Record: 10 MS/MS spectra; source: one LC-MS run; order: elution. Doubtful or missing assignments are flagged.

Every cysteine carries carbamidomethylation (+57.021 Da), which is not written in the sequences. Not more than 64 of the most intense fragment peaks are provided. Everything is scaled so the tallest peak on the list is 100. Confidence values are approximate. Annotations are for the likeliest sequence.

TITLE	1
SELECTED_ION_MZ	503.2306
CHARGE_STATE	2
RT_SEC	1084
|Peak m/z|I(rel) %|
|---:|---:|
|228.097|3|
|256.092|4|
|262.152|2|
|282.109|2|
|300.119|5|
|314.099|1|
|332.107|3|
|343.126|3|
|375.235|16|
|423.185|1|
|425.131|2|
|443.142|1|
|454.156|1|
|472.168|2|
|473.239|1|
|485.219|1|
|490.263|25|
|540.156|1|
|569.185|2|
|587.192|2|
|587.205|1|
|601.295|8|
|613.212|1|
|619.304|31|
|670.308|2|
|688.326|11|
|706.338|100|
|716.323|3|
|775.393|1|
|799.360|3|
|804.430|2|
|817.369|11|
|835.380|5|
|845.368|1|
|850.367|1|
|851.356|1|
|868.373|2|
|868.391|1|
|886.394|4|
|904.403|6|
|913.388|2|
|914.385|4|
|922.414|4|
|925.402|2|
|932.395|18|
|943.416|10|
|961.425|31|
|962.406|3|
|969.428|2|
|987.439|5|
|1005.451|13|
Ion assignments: no assignments
Possible sequences: unassigned

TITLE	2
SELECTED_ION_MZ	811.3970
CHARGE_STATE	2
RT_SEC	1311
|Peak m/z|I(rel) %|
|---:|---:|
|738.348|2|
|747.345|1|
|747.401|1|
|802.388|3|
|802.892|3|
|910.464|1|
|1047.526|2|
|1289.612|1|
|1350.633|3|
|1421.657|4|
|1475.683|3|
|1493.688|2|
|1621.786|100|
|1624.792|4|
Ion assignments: 738.348: b14^2+; 747.401: y7; 802.388: precursor-H2O^2+; 802.892: precursor-NH3^2+; 910.464: y8; 1047.526: y9; 1289.612: b12; 1350.633: y12; 1421.657: y13; 1475.683: b14; 1621.786: precursor
Possible sequences: {"SLATSDHYTNAKGEK": 0.99}
PTMs: none
Chemical formula: C68H108N20O26
Matched intensity: 94%

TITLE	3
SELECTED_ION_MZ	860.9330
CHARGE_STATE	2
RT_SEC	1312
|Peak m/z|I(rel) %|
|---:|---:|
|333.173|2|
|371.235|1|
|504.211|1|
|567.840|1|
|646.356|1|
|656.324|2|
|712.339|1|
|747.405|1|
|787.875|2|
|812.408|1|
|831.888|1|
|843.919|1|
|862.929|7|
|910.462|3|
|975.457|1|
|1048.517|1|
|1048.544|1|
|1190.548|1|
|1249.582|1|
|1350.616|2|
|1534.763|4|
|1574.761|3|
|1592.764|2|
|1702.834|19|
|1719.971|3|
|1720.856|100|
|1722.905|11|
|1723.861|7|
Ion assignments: 333.173: y3; 371.235: b4; 646.356: y6; 656.324: b7-H2O; 747.405: y7; 787.875: b15^2+; 910.462: y8; 1249.582: y11; 1350.616: y12; 1534.763: y14; 1574.761: b15; 1720.856: precursor
Possible sequences: {"VSLATSDHYTNAKGEK": 0.90}
PTMs: none
Chemical formula: C73H117N21O27
Matched intensity: 67%

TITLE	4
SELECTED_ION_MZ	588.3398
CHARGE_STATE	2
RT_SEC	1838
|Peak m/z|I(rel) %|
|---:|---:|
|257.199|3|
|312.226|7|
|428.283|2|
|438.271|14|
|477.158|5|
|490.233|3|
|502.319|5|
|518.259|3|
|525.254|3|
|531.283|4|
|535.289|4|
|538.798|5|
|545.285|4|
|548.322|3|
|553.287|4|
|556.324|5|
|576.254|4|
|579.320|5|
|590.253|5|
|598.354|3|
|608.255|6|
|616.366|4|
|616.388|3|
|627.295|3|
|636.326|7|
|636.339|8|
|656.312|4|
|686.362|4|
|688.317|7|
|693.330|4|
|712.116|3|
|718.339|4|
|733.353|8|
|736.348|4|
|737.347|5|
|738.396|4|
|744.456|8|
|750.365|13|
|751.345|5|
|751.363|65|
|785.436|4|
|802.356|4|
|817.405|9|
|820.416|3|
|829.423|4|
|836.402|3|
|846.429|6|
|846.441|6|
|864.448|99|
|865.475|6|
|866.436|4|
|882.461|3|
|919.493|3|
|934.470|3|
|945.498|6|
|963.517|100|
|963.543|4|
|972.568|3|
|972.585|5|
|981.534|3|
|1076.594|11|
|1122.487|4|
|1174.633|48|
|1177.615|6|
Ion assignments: 257.199: y2-H2O; 312.226: b3; 438.271: y3; 490.233: TD(-18.01)YK internal; 518.259: y4-NH3; 535.289: y4; 538.798: y9^2+; 579.320: precursor-H2O^2+; 636.339: y5; 733.353: y6-H2O; 738.396: b7; 751.363: y6; 846.441: y7-H2O; 864.448: y7; 945.498: y8-H2O; 963.517: y8; 1076.594: y9
Possible sequences: {"VLVLDTD(-18.01)YKK": 0.65, "VLVLDT(-18.01)DYKK": 0.20}
The fragments leave the site open.

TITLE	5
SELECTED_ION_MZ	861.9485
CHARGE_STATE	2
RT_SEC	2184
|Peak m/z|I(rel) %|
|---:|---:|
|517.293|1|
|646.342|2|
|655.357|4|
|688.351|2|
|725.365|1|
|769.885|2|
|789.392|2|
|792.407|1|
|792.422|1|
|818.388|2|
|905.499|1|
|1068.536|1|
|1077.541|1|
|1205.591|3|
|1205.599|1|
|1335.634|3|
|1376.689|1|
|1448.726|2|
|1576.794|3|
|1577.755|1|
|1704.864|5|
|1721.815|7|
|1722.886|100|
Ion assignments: 517.293: y4; 646.342: y5; 655.357: b6; 688.351: y12^2+; 769.885: y13^2+; 792.422: b7; 818.388: y7; 905.499: b8; 1068.536: y9; 1077.541: b10; 1205.591: y10; 1335.634: b12; 1448.726: b13; 1576.794: b14; 1722.886: precursor
Possible sequences: {"AIYGIHHLGDEEIQK": 0.99}
PTMs: none
Chemical formula: C77H119N21O24
Matched intensity: 87%

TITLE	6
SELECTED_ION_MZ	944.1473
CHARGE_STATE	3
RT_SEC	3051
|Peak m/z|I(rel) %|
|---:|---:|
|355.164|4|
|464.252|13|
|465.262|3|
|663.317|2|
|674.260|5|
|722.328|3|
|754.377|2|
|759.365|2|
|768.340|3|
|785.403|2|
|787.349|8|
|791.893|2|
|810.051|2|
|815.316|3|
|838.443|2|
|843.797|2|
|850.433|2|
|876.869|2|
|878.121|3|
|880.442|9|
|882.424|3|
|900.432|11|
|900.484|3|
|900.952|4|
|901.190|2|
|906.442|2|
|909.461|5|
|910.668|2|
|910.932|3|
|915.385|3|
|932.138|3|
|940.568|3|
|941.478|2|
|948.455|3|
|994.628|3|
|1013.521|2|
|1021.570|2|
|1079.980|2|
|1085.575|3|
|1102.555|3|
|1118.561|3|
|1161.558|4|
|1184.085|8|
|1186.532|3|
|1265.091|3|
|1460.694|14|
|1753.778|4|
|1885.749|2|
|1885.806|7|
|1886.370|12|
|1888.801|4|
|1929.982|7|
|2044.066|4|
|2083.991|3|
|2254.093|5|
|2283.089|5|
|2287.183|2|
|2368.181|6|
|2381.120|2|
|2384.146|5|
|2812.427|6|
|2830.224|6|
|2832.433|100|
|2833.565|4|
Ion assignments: 464.252: y4; 674.260: b6; 787.349: b7; 882.424: b8-H2O; 900.432: b8; 900.952: y17-NH3^2+; 909.461: y17^2+; 1013.521: b9; 1184.085: b22^2+; 2044.066: y19; 2254.093: b21
Possible sequences: {"N(+0.98)GEKDELILGPYVGAETDHTIIPYGK": 0.55}

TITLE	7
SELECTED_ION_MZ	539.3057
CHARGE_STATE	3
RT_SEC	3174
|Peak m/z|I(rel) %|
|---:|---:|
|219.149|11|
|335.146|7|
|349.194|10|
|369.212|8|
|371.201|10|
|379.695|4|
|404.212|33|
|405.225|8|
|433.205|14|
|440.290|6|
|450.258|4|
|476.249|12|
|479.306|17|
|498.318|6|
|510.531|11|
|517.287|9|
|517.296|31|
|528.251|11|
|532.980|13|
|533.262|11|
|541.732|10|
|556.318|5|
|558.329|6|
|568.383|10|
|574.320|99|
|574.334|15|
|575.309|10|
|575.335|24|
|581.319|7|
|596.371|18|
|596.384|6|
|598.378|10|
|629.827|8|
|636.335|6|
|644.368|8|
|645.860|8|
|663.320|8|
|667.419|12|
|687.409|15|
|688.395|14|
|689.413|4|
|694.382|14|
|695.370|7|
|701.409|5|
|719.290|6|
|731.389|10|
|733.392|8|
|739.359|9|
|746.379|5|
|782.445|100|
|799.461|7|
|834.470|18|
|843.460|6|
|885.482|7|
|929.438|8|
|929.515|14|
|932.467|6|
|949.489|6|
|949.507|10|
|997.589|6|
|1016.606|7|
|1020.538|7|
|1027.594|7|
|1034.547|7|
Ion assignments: 369.212: APVT internal; 404.212: y4; 479.306: b5-H2O; 517.296: y5; 556.318: y6-H2O; 568.383: a6; 574.320: y6; 596.371: b6; 667.419: b7; 687.409: y7; 782.445: b8; 834.470: y8; 929.515: b9; 932.467: y9-NH3; 949.507: y9; 1020.538: y10
Possible sequences: {"KAPVTVAN(+0.98)FIGLAEGK": 0.90}
PTMs: deamidation on N8
Chemical formula: C74H122N18O22
Matched intensity: 49%

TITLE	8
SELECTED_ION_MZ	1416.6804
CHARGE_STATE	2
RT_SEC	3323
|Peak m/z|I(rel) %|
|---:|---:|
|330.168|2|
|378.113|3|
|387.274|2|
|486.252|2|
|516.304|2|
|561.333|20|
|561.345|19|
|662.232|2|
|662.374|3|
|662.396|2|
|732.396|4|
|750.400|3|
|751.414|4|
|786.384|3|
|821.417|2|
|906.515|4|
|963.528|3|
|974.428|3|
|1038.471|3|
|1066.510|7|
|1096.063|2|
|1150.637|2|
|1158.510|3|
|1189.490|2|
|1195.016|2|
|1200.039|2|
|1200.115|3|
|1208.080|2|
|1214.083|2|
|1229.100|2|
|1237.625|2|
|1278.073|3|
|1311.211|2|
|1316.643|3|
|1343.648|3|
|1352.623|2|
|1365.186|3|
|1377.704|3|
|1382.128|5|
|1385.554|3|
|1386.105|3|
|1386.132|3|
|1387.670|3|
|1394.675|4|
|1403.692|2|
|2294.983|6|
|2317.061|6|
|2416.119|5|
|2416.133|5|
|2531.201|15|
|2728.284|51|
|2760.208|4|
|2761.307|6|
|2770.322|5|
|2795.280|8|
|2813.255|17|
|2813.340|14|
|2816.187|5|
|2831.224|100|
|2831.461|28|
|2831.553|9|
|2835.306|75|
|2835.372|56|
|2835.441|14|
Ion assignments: 516.304: b5; 561.345: y5; 662.396: y6; 732.396: b7-H2O; 750.400: b7; 906.515: y8; 963.528: y9; 1066.510: b10; 1200.039: y22-NH3^2+; 2317.061: y21; 2416.119: y22
Possible sequences: {"TTTIVSFSNDPDANQ(+0.98)NYGPFTPGFIK": 0.40, "TTTIVSFSNDPDANQN(+0.98)YGPFTPGFIK": 0.25, "TTTIVSFSNDPDAN(+0.98)QNYGPFTPGFIK": 0.20}
The fragments leave the site open.

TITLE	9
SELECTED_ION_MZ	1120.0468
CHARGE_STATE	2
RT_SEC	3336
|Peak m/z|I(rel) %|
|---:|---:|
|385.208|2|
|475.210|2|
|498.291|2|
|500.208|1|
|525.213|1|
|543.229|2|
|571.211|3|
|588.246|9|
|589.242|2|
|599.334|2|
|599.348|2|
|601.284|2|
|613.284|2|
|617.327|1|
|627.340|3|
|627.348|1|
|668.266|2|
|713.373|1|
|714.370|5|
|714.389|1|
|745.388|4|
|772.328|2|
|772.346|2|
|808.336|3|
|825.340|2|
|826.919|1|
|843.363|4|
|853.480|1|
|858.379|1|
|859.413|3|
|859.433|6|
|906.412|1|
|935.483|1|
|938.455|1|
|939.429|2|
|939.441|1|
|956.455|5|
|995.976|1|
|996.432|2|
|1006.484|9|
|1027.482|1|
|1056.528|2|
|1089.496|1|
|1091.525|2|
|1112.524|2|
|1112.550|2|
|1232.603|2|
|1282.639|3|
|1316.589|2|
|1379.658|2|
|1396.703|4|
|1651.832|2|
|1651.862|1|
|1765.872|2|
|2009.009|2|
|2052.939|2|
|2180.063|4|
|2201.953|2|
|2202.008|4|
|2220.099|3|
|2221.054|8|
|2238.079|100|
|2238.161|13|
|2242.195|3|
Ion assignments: 571.211: b5-NH3; 588.246: b5; 617.327: y5; 668.266: b6-NH3; 745.388: y6; 772.328: b7; 825.340: b8-H2O; 843.363: b8; 938.455: b9-H2O; 939.429: b9-NH3; 939.441: y16-NH3^2+; 956.455: b9; 995.976: y17-H2O^2+; 1232.603: b11; 1379.658: b12; 1396.703: y11; 1651.832: y14; 1765.872: y15
Possible sequences: {"MVNENPSALYLFDQELAQ(+0.98)R": 0.70, "MVNENPSALYLFDQELAQR isolated at M+1": 0.15}
The 1 Da shift has two readings: isotope or deamidation.

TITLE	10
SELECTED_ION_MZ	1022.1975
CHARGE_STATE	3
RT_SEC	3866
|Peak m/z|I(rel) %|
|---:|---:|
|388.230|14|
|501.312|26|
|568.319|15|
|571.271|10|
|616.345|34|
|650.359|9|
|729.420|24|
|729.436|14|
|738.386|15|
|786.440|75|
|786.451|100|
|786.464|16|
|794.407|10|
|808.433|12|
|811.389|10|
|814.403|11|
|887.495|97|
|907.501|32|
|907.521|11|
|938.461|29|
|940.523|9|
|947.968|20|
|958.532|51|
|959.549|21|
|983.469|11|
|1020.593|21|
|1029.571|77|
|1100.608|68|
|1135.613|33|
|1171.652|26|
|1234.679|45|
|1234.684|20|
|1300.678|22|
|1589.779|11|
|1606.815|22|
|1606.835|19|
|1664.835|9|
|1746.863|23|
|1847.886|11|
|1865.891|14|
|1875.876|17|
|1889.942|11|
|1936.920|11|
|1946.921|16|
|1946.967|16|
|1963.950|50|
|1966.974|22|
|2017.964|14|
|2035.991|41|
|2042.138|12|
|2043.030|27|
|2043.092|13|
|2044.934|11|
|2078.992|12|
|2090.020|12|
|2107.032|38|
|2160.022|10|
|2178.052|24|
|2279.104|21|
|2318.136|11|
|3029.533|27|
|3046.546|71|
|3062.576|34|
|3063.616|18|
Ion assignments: 729.436: y6; 786.440: y15-H2O^2+; 786.451: b7; 786.464: y7; 2017.964: b20-H2O; 2035.991: b20; 2279.104: b22; 2318.136: b23-H2O
Possible sequences: {"TAKMLLQGACSGCPSSTATLKN(+0.98)GIENILK": 0.40, "TAKMLLQGACSGCPSSTATLKNGIENILK isolated at M+1": 0.15}
The 1 Da shift has two readings: isotope or deamidation.

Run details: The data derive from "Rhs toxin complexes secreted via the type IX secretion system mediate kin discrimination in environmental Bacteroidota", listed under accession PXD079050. Sample: Chryseobacterium nematophagum. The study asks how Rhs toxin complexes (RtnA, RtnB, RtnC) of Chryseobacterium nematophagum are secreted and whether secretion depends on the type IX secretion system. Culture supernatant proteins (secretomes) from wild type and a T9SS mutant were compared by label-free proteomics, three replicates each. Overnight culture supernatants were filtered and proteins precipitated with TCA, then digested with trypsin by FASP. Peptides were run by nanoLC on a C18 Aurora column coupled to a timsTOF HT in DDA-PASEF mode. Experimental condition: material: culture supernatant (secreted proteins); time: overnight culture; extract: TCA precipitation. The sample was digested using trypsin. The instrument used was timsTOF HT.